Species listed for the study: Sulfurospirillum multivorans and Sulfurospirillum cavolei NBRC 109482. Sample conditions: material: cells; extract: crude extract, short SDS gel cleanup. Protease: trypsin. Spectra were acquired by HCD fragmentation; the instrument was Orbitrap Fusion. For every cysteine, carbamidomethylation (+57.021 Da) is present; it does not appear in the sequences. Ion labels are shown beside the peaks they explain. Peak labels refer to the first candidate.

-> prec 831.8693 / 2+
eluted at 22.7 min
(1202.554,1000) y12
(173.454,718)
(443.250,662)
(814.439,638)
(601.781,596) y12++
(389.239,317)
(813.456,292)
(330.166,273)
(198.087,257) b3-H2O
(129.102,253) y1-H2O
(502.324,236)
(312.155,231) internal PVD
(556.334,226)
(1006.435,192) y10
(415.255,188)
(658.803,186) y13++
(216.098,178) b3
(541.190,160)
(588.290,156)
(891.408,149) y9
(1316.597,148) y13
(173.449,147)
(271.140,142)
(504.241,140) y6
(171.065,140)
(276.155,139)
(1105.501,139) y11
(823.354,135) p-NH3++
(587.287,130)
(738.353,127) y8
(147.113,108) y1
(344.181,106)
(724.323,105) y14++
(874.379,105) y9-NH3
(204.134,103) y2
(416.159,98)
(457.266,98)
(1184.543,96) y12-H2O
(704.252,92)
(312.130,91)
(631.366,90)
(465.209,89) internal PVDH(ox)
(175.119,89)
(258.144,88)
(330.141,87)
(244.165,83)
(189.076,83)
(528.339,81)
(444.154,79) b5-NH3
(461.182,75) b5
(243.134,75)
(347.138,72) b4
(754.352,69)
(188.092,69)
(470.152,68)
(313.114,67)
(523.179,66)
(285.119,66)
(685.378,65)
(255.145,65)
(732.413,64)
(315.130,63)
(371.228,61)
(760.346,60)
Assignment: GSAMNPVDH(ox)PHGGGEGK (0.80); or GSAMNPVDHPH(ox)GGGEGK (0.15)
The site of the modification is ambiguous.
Protein match: Large ribosomal subunit protein uL2 (rplB, A0AA86AND8) | Species: Sulfurospirillum multivorans